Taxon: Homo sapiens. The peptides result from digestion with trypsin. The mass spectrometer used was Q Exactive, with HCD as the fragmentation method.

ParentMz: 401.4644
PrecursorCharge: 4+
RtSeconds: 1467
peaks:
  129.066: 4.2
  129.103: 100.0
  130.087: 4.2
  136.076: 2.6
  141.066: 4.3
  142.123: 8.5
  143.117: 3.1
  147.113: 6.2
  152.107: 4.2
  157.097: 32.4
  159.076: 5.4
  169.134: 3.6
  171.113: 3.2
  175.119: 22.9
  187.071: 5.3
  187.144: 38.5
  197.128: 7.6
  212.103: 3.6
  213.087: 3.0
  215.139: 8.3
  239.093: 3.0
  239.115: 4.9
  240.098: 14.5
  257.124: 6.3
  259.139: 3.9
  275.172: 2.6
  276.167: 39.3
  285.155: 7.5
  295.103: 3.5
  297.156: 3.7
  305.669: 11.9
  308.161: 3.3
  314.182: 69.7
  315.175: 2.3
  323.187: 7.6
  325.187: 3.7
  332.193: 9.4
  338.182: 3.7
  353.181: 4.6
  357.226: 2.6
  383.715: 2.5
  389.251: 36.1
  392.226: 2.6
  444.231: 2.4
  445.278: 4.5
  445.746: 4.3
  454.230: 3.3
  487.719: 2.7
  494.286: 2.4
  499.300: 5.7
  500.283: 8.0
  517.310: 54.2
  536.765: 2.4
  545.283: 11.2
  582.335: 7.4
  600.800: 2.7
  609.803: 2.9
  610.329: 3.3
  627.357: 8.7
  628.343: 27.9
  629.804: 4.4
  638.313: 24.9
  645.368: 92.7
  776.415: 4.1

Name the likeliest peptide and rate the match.
- LTIGEGQQH(+57.02)HLGGAK (fairly confident)

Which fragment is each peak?
y1-H2O 129.103 | y1-NH3 130.087 | y1 147.113 | a2 187.144 | b2-H2O 197.128 | b2 215.139 | y3 275.172 | y4-H2O 314.182 | y4 332.193 | y8-NH3 2+ 444.231 | y5 445.278 | y10-NH3 2+ 536.765 | y10 2+ 545.283 | y6 582.335 | y11-H2O 2+ 600.800 | y11 2+ 609.803 | y12-NH3 2+ 629.804 | y12 2+ 638.313 | y7 776.415